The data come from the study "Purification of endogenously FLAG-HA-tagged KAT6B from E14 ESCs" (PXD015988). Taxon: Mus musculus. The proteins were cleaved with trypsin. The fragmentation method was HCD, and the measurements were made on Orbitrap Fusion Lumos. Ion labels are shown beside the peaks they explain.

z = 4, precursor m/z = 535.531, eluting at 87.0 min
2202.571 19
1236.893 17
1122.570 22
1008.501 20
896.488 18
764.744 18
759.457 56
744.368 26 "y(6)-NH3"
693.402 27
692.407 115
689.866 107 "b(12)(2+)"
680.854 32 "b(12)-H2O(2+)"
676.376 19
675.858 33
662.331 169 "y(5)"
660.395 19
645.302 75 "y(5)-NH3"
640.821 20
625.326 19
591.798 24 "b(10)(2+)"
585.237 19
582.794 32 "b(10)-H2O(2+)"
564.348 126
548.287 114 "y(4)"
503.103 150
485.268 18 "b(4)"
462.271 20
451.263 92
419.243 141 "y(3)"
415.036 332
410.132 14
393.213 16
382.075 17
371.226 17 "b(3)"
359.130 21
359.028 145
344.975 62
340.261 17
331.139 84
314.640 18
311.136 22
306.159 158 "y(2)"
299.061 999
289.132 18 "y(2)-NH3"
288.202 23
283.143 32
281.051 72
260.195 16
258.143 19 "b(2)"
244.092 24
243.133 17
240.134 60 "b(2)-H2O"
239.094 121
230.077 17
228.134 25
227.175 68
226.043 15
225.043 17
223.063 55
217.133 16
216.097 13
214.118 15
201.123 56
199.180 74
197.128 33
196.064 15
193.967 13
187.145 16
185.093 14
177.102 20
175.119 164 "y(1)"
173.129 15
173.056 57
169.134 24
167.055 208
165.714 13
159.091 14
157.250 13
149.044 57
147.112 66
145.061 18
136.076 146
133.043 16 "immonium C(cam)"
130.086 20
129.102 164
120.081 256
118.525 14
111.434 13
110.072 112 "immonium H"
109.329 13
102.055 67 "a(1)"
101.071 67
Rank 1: EKLNLSC(+57.02)IHSPVVNELMR (prob. 0.99)
Theoretical neutral mass: 2138.0976 Da | Explained intensity: 23% | Bond coverage: 10 of 17 | Organism: Mus musculus | Stretches of unproven order: E1-K2, L5-S10, P11-V12